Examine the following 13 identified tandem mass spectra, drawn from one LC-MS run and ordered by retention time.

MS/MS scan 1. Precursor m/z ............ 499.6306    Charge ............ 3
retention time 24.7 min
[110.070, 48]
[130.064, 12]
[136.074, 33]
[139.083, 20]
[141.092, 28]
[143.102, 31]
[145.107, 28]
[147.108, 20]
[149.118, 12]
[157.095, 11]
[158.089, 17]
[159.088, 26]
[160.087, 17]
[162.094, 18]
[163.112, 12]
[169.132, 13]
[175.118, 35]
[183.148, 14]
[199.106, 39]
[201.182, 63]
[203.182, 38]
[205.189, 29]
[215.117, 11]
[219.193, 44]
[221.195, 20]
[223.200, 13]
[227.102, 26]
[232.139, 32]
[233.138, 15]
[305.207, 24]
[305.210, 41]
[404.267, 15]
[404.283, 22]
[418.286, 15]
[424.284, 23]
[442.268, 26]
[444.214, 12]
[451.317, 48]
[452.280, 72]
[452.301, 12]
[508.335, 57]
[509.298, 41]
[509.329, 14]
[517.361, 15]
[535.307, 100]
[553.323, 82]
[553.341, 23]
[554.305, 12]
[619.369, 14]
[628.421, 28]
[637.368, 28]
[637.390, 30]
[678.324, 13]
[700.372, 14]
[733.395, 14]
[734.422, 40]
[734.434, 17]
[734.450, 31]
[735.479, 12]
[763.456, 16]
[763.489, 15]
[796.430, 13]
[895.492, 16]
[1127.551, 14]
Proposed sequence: (itraq8)-FTPLPEGK(itraq8)
Confidence in the match: 99%
Theoretical neutral mass: 1495.8860 Da
Precursor error: -10.7 ppm
Species: Felis catus
Measured neutral mass: 1495.870 Da
Residues the ladder does not order: P3-L4
Interpreted peaks: 305.210 (intact tag) | 424.284 (a1) | 451.317 (y1) | 452.280 (b1) | 508.335 (y2) | 553.323 (b2) | 619.369 (y3-H2O) | 637.390 (y3) | 734.434 (y4) | 763.456 (b4)

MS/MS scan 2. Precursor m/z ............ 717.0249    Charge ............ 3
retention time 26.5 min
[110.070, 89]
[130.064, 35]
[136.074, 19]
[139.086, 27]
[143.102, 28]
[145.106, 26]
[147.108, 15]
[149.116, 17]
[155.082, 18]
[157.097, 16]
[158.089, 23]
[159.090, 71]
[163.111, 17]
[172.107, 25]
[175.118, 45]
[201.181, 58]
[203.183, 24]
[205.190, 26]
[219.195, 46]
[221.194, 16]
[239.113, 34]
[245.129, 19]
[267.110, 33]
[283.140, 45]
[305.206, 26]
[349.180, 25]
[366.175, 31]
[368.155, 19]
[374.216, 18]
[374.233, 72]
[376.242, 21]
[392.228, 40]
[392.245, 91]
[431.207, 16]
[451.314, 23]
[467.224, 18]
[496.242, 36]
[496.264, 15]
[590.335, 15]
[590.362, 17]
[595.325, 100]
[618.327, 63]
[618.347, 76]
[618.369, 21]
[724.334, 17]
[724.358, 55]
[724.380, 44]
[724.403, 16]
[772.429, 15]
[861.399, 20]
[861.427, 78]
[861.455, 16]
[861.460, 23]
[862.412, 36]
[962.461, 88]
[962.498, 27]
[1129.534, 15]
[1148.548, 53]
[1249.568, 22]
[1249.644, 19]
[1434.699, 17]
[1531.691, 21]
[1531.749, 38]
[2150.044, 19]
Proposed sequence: (itraq8)-SPEPGQTWTHEVFSSR
Confidence in the match: 99%
Theoretical neutral mass: 2148.0543 Da
Precursor error: -0.7 ppm
Species: Felis catus
Measured neutral mass: 2148.053 Da
Residues the ladder does not order: P2-E3, Q6-T7
Interpreted peaks: 110.070 (imm. H) | 155.082 (int. PG) | 159.090 (imm. W) | 175.118 (y1) | 239.113 (int. TH) | 245.129 (y2-NH3) | 267.110 (int. HE) | 283.140 (int. PGQ) | 349.180 (y3) | 366.175 (int. HEV) | 368.155 (int. THE) | 392.245 (b1) | 431.207 (y7^2) | 467.224 (int. THEV) | 496.242 (y4) | 590.335 (a3) | 595.325 (y5) | 618.347 (b3) | 724.358 (y6) | 772.429 (b5) | 861.427 (y7) | 962.461 (y8) | 1148.548 (y9) | 1434.699 (y12) | 1531.749 (y13)

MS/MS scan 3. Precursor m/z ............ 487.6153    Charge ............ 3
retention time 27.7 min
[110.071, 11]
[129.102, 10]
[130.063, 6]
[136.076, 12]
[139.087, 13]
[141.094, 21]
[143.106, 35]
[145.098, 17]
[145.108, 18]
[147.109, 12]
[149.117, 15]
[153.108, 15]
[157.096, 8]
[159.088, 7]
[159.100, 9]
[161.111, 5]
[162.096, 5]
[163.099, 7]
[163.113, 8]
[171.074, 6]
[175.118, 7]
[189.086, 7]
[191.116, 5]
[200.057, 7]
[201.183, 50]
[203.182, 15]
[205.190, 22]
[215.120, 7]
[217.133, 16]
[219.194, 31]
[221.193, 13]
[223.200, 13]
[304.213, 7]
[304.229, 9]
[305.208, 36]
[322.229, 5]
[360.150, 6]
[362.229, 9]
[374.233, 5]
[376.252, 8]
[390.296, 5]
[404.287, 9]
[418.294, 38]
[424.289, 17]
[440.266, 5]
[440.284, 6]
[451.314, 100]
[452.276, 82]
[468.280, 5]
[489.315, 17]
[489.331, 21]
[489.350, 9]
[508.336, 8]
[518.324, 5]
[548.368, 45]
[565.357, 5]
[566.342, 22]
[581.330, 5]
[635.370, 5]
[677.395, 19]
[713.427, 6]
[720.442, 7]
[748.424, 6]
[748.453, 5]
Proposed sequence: (itraq8)-IAMGAFDK(itraq8)
Confidence in the match: 99%
Theoretical neutral mass: 1459.8318 Da
Precursor error: -5.3 ppm
Species: Felis catus
Measured neutral mass: 1459.824 Da
Residues the ladder does not order: M3-G4
Interpreted peaks: 305.208 (intact tag) | 390.296 (a1) | 418.294 (b1) | 451.314 (y1) | 489.331 (b2) | 566.342 (y2) | 677.395 (b4) | 748.424 (b5)

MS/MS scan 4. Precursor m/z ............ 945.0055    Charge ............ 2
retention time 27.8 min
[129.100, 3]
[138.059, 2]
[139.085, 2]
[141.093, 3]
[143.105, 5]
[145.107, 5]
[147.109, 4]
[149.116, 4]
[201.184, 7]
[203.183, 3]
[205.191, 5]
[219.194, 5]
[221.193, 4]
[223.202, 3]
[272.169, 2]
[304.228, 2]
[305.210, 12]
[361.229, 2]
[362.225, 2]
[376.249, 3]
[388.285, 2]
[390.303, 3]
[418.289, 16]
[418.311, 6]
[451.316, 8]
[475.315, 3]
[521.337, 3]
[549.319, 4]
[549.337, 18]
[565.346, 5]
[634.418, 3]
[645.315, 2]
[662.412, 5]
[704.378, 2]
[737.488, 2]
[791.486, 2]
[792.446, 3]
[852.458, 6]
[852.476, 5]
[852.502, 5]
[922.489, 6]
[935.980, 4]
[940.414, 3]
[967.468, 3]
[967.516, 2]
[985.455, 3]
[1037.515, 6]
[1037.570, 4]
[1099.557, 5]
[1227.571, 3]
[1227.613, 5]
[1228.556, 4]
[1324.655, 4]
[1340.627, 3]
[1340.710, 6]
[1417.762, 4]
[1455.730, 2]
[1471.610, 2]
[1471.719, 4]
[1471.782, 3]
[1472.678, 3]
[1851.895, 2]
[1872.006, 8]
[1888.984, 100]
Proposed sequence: (itraq8)-LMIEMDGTENK(itraq8)
Confidence in the match: 99%
Theoretical neutral mass: 1887.9895 Da
Precursor error: +3.7 ppm
Species: Felis catus
Measured neutral mass: 1887.996 Da
Residues the ladder does not order: E4-M5, G7-E9
Interpreted peaks: 305.210 (intact tag) | 390.303 (a1) | 418.289 (b1) | 451.316 (y1) | 521.337 (a2) | 549.337 (b2) | 634.418 (a3) | 662.412 (b3) | 852.476 (y5) | 922.489 (b5) | 935.980 (precursor-H2O^2) | 967.516 (y6) | 1037.515 (b6) | 1227.571 (y8) | 1324.655 (b9) | 1471.719 (y10) | 1888.984 (precursor)

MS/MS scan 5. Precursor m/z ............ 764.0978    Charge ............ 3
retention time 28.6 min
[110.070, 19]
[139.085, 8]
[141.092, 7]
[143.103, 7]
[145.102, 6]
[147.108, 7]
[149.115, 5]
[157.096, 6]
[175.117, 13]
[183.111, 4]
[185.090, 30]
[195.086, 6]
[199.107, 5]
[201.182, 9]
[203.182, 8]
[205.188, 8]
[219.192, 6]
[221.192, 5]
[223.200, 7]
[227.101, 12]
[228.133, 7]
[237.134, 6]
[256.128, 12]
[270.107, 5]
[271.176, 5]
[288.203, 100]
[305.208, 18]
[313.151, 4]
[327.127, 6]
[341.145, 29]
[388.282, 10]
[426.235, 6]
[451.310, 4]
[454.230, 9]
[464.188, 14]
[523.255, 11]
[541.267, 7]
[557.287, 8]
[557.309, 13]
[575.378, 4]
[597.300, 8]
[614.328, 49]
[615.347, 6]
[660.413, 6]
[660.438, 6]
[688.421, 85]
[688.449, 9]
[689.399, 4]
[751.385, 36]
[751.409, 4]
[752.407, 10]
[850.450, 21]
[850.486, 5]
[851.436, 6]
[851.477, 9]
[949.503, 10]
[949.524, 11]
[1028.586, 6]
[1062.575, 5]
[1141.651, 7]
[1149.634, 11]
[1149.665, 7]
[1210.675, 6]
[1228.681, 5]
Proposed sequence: (ac)-AAAK(itraq8)PENLSLVVHGPGDLR
Confidence in the match: 99%
Theoretical neutral mass: 2289.2748 Da
Precursor error: -1.4 ppm
Species: Felis catus
Measured neutral mass: 2289.272 Da
Residues the ladder does not order: A1-A2, P5-N7, P15-D17
Interpreted peaks: 110.070 (imm. H) | 157.096 (a2) | 175.117 (y1) | 185.090 (b2) | 195.086 (int. HG) | 199.107 (int. PE-CO) | 227.101 (int. PE) | 228.133 (a3) | 237.134 (int. VH) | 256.128 (b3) | 270.107 (int. PGD) | 271.176 (y2-NH3) | 288.203 (y2) | 327.127 (int. GPGD) | 341.145 (int. PEN) | 454.230 (int. PENL) | 557.309 (y5) | 575.378 (int. AAK(itraq8)) | 597.300 (y6-NH3) | 614.328 (y6) | 660.438 (a4) | 688.421 (b4) | 751.385 (y7) | 850.450 (y8) | 949.524 (y9) | 1028.586 (b7) | 1141.651 (b8) | 1149.634 (y11) | 1210.675 (b9-H2O) | 1228.681 (b9)

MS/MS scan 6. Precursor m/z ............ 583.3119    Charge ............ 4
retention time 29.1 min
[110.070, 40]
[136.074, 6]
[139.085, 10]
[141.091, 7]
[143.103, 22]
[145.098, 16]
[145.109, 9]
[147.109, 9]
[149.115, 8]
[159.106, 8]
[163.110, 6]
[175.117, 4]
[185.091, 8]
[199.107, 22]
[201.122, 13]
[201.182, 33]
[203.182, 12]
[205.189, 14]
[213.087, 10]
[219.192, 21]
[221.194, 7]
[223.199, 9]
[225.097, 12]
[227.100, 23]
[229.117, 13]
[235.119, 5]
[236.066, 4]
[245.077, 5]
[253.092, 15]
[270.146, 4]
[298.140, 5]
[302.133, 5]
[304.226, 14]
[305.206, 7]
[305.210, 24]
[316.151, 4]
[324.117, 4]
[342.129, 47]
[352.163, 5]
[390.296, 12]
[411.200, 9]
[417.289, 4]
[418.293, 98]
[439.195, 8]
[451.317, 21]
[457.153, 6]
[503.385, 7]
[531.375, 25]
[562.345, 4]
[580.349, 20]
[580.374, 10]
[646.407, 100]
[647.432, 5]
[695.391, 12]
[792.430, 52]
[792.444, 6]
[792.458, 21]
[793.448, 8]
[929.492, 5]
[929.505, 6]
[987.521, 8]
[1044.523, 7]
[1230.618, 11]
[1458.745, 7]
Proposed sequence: (itraq8)-LLDPEDISVDHPDEK(itraq8)
Confidence in the match: 99%
Theoretical neutral mass: 2329.2263 Da
Precursor error: -3.3 ppm
Species: Felis catus
Measured neutral mass: 2329.218 Da
Residues the ladder does not order: P4-E5, S8-V9
Interpreted peaks: 110.070 (imm. H) | 298.140 (int. DIS-H2O) | 302.133 (int. SVD) | 305.210 (intact tag) | 316.151 (int. DIS) | 324.117 (int. DPE-H2O) | 342.129 (int. DPE) | 352.163 (int. VDH) | 390.296 (a1) | 418.293 (b1) | 439.195 (int. SVDH) | 451.317 (y1) | 457.153 (int. DPED) | 503.385 (a2) | 531.375 (b2) | 562.345 (y2-H2O) | 580.349 (y2) | 646.407 (b3) | 695.391 (y3) | 792.444 (y4) | 929.505 (y5) | 987.521 (b6) | 1044.523 (y6) | 1230.618 (y8) | 1458.745 (y10)

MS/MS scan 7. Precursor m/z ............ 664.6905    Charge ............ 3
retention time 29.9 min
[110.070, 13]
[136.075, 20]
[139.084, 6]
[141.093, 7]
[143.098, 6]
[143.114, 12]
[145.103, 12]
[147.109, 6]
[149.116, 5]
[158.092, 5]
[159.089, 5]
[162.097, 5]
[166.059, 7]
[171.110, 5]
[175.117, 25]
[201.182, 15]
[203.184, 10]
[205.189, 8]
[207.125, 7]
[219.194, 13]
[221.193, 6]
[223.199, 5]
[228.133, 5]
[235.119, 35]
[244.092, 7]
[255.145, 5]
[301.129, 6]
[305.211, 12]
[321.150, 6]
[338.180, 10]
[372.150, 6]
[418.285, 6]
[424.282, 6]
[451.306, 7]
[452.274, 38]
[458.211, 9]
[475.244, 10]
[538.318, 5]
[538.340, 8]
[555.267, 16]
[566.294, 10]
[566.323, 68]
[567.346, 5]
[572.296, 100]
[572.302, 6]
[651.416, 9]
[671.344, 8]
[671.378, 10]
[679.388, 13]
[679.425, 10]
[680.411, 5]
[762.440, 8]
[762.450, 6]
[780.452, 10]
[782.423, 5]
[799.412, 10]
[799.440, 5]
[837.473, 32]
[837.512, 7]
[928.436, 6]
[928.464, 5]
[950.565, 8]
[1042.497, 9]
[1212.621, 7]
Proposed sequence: (itraq8)-FNLTGLNEQVPHYR
Confidence in the match: 99%
Theoretical neutral mass: 1991.0532 Da
Precursor error: -1.8 ppm
Species: Felis catus
Measured neutral mass: 1991.050 Da
Residues the ladder does not order: L3-T4, Q9-V10
Interpreted peaks: 110.070 (imm. H) | 136.075 (imm. Y) | 158.092 (y1-NH3) | 175.117 (y1) | 207.125 (int. PH-CO) | 228.133 (int. NL) | 235.119 (int. PH) | 244.092 (int. NE) | 301.129 (int. HY) | 305.211 (intact tag) | 321.150 (y2-NH3) | 338.180 (y2) | 372.150 (int. NEQ) | 424.282 (a1) | 452.274 (b1) | 458.211 (y3-NH3) | 475.244 (y3) | 538.340 (a2) | 555.267 (y4-NH3) | 566.323 (b2) | 572.296 (y4) | 651.416 (a3) | 762.440 (b4-H2O) | 780.452 (b4) | 799.412 (y6) | 837.473 (b5) | 928.464 (y7) | 950.565 (b6) | 1042.497 (y8) | 1212.621 (y10)

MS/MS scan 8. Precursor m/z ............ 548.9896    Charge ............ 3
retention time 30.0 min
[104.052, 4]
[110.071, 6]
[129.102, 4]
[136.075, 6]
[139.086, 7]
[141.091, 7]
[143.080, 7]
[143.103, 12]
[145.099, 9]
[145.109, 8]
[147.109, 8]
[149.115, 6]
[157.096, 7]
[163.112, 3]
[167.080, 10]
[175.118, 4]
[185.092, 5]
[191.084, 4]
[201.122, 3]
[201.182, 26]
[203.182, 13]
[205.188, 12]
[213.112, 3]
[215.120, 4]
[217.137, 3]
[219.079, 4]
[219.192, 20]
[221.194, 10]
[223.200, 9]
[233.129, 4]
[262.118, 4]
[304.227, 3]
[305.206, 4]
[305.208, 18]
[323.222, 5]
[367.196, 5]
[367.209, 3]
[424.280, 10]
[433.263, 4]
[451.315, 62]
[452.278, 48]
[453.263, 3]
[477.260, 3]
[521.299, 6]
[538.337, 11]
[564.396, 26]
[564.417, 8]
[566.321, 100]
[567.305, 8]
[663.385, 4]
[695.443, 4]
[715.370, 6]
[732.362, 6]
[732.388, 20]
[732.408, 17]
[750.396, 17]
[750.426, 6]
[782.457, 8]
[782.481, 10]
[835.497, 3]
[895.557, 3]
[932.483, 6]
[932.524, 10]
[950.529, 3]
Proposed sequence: (itraq8)-FNPSISMIK(itraq8)
Confidence in the match: 99%
Theoretical neutral mass: 1643.9530 Da
Precursor error: -3.7 ppm
Species: Felis catus
Measured neutral mass: 1643.947 Da
Residues the ladder does not order: none
Interpreted peaks: 104.052 (imm. M) | 157.096 (int. PS-CO) | 167.080 (int. PS-H2O) | 185.092 (int. PS) | 191.084 (int. SM-CO) | 201.122 (int. SI) | 219.079 (int. SM) | 424.280 (a1) | 451.315 (y1) | 452.278 (b1) | 538.337 (a2) | 564.396 (y2) | 566.321 (b2) | 663.385 (b3) | 695.443 (y3) | 732.408 (b4-H2O) | 750.396 (b4) | 782.481 (y4) | 895.557 (y5) | 932.524 (b6-H2O) | 950.529 (b6)

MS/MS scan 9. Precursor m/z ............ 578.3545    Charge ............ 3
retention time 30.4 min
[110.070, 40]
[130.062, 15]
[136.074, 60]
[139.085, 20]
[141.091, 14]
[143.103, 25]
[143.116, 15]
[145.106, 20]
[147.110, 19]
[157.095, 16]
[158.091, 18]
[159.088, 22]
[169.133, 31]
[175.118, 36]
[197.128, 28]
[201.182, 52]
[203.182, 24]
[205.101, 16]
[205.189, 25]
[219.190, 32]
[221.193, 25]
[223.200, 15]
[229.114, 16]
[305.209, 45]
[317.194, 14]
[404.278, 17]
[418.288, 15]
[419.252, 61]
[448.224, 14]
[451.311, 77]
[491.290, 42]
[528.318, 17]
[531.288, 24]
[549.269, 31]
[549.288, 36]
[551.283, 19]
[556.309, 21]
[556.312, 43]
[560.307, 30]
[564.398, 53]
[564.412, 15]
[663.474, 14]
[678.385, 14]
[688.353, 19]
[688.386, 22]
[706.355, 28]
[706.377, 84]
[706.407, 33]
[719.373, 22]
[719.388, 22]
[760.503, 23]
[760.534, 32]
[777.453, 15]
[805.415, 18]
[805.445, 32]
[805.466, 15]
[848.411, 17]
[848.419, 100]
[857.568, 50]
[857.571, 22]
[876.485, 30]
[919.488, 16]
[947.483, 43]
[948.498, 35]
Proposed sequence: (itraq8)-WSQVAPPVLK(itraq8)
Confidence in the match: 99%
Theoretical neutral mass: 1732.0497 Da
Precursor error: -4.6 ppm
Species: Felis catus
Measured neutral mass: 1732.042 Da
Residues the ladder does not order: S2-Q3
Interpreted peaks: 159.088 (imm. W) | 305.209 (intact tag) | 451.311 (y1) | 491.290 (b1) | 560.307 (b2-H2O) | 564.398 (y2) | 663.474 (y3) | 678.385 (a3) | 706.377 (b3) | 777.453 (a4) | 805.445 (b4) | 857.571 (y5) | 876.485 (b5)
Likely interfering peptide: (itraq8)-NHYEVLVLGGGSGGITMAAR [z=4] - 175.118 (y1) | 317.194 (y3) | 556.312 (b2) | 719.373 (b3) | 848.419 (b4) | 947.483 (b5)

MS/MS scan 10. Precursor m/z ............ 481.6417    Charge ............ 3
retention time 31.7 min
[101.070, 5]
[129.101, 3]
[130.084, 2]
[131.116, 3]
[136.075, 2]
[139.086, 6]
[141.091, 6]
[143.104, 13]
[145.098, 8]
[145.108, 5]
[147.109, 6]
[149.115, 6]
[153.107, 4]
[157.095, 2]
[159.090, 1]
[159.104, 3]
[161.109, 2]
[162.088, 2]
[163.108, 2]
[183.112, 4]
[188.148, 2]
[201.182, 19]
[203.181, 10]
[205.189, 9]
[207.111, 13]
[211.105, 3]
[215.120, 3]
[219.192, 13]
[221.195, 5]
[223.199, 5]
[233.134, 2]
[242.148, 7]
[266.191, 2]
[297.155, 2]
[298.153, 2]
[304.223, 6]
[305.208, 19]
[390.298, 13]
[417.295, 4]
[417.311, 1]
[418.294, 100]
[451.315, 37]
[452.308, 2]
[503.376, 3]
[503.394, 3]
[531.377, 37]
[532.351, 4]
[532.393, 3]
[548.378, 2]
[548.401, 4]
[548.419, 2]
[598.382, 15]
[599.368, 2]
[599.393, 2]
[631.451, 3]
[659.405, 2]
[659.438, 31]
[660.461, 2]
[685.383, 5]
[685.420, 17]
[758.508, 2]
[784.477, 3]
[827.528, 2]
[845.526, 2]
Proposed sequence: (itraq8)-ILQVSFK(itraq8)
Confidence in the match: 99%
Theoretical neutral mass: 1441.9118 Da
Precursor error: -5.9 ppm
Species: Felis catus
Measured neutral mass: 1441.903 Da
Residues the ladder does not order: none
Interpreted peaks: 101.070 (imm. Q) | 242.148 (int. LQ) | 305.208 (intact tag) | 390.298 (a1) | 418.294 (b1) | 451.315 (y1) | 503.394 (a2) | 531.377 (b2) | 598.382 (y2) | 631.451 (a3) | 659.438 (b3) | 685.420 (y3) | 758.508 (b4) | 784.477 (y4) | 827.528 (b5-H2O) | 845.526 (b5)

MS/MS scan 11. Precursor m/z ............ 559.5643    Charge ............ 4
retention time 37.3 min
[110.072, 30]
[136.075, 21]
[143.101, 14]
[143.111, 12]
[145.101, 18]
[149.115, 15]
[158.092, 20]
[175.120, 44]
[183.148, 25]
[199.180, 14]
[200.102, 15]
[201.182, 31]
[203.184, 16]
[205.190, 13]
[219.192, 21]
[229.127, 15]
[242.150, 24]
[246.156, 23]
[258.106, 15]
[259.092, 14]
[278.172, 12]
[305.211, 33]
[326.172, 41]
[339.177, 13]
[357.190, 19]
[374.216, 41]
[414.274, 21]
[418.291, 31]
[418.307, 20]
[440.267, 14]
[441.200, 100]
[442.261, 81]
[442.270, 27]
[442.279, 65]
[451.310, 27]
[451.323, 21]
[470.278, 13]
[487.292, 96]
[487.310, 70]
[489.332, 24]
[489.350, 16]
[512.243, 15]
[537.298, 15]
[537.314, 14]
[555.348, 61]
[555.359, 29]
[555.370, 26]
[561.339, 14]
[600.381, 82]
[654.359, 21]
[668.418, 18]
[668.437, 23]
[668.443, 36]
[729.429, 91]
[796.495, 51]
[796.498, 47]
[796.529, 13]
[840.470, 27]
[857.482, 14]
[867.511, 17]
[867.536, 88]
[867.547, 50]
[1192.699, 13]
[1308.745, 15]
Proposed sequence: (itraq8)-HLLQAPLDDAQEILQAR
Confidence in the match: 99%
Theoretical neutral mass: 2234.2326 Da
Precursor error: -2.0 ppm
Species: Felis catus
Measured neutral mass: 2234.228 Da
Residues the ladder does not order: P6-D8
Interpreted peaks: 110.072 (imm. H) | 158.092 (y1-NH3) | 175.120 (y1) | 229.127 (y2-NH3) | 246.156 (y2) | 305.211 (intact tag) | 326.172 (int. PLD) | 357.190 (y3-NH3) | 374.216 (y3) | 414.274 (a1) | 441.200 (int. PLDD) | 442.270 (b1) | 470.278 (y4-NH3) | 487.292 (y4) | 555.359 (b2) | 600.381 (y5) | 654.359 (b9^2) | 668.437 (b3) | 729.429 (y6) | 796.498 (b4) | 840.470 (y7-NH3) | 857.482 (y7) | 867.536 (b5) | 1192.699 (b8)

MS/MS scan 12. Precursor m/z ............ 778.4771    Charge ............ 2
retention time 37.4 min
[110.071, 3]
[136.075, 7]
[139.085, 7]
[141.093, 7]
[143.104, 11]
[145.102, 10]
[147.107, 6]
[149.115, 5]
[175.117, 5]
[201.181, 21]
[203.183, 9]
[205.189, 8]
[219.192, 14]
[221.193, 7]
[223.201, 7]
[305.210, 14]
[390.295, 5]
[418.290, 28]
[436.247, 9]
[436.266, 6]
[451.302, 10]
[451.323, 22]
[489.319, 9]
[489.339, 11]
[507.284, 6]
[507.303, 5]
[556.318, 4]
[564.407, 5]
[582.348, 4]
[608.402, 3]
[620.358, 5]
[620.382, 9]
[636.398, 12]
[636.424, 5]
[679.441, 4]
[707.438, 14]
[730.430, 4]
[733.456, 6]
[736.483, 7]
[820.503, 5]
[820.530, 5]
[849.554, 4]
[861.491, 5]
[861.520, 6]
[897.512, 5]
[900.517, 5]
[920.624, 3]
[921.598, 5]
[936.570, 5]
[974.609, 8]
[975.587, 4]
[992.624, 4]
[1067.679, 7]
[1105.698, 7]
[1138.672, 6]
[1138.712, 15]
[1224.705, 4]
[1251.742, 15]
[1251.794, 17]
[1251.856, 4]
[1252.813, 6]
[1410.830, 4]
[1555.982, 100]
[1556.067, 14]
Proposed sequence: (itraq8)-MAILQIMK(itraq8)
Confidence in the match: 90%
Theoretical neutral mass: 1554.9451 Da
Precursor error: -3.5 ppm
Species: Felis catus
Measured neutral mass: 1554.940 Da
Residues the ladder does not order: none
Interpreted peaks: 305.210 (intact tag) | 436.247 (b1) | 451.323 (y1) | 507.284 (b2) | 582.348 (y2) | 620.382 (b3) | 733.456 (b4) | 861.520 (b5) | 936.570 (y5) | 974.609 (b6)

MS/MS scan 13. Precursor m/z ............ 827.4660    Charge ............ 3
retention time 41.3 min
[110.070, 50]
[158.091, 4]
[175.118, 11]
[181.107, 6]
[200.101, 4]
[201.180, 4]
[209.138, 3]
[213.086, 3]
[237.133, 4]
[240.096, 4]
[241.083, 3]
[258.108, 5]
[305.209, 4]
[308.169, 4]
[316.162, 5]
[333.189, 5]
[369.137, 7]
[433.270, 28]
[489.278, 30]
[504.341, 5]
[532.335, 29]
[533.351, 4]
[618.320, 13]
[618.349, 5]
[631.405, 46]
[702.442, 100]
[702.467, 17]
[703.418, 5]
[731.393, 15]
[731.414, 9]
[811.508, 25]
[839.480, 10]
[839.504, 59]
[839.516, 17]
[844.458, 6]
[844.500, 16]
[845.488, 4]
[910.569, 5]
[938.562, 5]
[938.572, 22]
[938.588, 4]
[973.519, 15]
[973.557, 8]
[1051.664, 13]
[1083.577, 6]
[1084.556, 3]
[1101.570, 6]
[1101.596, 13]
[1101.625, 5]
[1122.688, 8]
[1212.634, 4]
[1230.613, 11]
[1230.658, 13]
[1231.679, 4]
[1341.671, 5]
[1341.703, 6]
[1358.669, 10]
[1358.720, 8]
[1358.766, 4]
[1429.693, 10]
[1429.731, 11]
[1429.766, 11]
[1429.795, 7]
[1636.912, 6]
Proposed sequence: (itraq8)-QVVAHVLAQEQELLEGVSAR
Confidence in the match: 99%
Theoretical neutral mass: 2479.3701 Da
Precursor error: +2.4 ppm
Species: Felis catus
Measured neutral mass: 2479.376 Da
Residues the ladder does not order: G16-V17, S18-A19
Interpreted peaks: 110.070 (imm. H) | 158.091 (y1-NH3) | 175.118 (y1) | 200.101 (int. AQ) | 209.138 (int. HV-CO) | 237.133 (int. HV) | 240.096 (int. QE-H2O) | 258.108 (int. QE) | 308.169 (int. VAH) | 316.162 (y3-NH3) | 333.189 (y3) | 433.270 (b1) | 489.278 (y5) | 504.341 (a2) | 532.335 (b2) | 618.320 (y6) | 631.405 (b3) | 702.442 (b4) | 731.414 (y7) | 811.508 (a5) | 839.504 (b5) | 844.500 (y8) | 938.572 (b6) | 973.519 (y9) | 1051.664 (b7) | 1083.577 (y10-H2O) | 1084.556 (y10-NH3) | 1101.596 (y10) | 1122.688 (b8) | 1212.634 (y11-H2O) | 1230.613 (y11) | 1341.671 (y12-NH3) | 1358.669 (y12) | 1429.731 (y13) | 1636.912 (b12)

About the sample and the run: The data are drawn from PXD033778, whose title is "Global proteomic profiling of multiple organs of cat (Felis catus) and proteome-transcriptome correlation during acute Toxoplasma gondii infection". Sample organism: Felis catus. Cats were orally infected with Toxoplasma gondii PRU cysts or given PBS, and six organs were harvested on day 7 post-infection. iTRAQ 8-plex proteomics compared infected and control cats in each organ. Sample details: time: 7 days post-infection. Protein digestion was performed with trypsin. For these measurements the instrument was TripleTOF 5600.